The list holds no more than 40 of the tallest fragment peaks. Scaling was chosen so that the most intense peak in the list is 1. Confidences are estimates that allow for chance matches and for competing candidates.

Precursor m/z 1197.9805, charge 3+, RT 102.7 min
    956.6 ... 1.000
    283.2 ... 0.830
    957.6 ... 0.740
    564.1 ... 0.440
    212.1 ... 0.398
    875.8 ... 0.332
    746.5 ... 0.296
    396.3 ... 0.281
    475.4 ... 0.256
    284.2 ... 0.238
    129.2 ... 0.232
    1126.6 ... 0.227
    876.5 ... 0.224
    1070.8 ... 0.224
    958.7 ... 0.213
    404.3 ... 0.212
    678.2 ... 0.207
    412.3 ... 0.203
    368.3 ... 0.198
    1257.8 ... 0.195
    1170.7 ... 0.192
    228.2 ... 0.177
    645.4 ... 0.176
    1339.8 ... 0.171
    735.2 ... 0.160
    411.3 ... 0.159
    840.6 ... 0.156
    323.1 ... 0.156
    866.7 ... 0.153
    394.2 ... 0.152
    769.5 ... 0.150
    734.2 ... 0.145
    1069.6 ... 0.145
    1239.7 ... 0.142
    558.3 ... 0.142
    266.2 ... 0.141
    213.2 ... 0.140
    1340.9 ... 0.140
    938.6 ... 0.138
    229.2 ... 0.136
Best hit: HKVFQEIEDIVEPNAILGSNTSTLPITGLATGVK
Match confidence: highly likely, 90%
Modified residues: none | Monoisotopic mass: 3590.9196 Da | Mass error: +0.0 ppm | Explained intensity: 44% | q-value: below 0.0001 | Measured neutral mass: 3590.920 Da
Annotated peaks: 956.6 is y10 | 564.1 is b9++ | 875.8 is b15++ | 746.5 is y8 | 475.4 is y5 | 129.2 is y1-H2O | 1126.6 is b9 | 404.3 is y4 | 1257.8 is y13 | 1170.7 is y12 | 228.2 is y2-H2O | 645.4 is y7 | 769.5 is b6 | 1069.6 is y11 | 1239.7 is b10 | 266.2 is b2 | 938.6 is y10-H2O

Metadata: The origin of the sample is Mycolicibacterium smegmatis. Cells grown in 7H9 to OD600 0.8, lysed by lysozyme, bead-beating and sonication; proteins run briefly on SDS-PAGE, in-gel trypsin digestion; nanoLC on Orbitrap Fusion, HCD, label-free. Experimental condition: material: whole cells; medium: Middlebrook 7H9; time: mid-exponential phase (OD600 0.8); genotype: wild type. Peptides were generated by digestion with trypsin. Spectra were acquired on Orbitrap Fusion. Fragment masses are of low resolution, good to about 0.5 m/z.